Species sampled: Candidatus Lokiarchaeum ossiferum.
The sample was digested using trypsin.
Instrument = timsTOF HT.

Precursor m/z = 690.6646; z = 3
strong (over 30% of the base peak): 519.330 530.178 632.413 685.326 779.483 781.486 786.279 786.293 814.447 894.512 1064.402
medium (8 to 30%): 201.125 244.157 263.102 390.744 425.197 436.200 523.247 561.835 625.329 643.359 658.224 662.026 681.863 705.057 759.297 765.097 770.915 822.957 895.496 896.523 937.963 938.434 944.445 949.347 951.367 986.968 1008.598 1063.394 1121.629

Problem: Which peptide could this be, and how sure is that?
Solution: PSDDDQQYNLDFIFKPK
Estimated confidence: 99%

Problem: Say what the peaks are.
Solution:
ion	m/z
internal DF	263.102
y4	519.330
b5	530.178
y5	632.413
b6	658.224
y12(2+)	770.915
y6	779.483
b7	786.293
y7	894.512
b8	949.347
y16(2+)	986.968
b9	1063.394
y9	1121.629

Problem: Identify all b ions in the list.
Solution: b5, b6, b7, b8 and b9.